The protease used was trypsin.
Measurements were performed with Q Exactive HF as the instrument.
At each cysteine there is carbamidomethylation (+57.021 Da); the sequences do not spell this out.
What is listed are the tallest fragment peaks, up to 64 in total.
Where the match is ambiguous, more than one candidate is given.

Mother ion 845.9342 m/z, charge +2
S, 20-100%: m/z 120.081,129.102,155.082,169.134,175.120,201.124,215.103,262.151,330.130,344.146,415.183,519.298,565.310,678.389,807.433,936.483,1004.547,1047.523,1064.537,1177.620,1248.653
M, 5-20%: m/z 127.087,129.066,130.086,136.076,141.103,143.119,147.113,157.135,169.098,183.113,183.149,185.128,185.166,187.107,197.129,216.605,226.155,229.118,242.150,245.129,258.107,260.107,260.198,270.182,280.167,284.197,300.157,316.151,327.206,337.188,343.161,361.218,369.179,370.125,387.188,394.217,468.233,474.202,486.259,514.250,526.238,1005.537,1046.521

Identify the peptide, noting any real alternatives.
VDDIALQEELGFVSR, near certain, 99%

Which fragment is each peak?
y1	175.120
y2	262.151
y3	361.218
y5	565.310
y6	678.389
y7	807.433
y8	936.483
y9	1064.537
y10	1177.620
y11	1248.653
b2	215.103
b3	330.130
b5	514.250
y9-H2O	1046.521
a2	187.107
a5	486.259
int. IA-CO	157.135
int. IA	185.128
int. DI-CO	201.124
int. DI	229.118
int. LQ	242.150
int. QE	258.107
int. DIA	300.157
int. DDI	344.146
int. DDIA	415.183
imm. F	120.081
y9-H2O iso1	1047.523

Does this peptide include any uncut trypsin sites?
The peptide contains none.

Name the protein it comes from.
DNA ligase (ligA, B4EZR2, Proteus mirabilis), residues 292 to 306.

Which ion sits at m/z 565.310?
The identity of the m/z 565.310 peak is y5: the last 5 residues (GFVSR), charge 1+.

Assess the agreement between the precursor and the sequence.
Expected m/z 845.9360; deviation -2.1 ppm.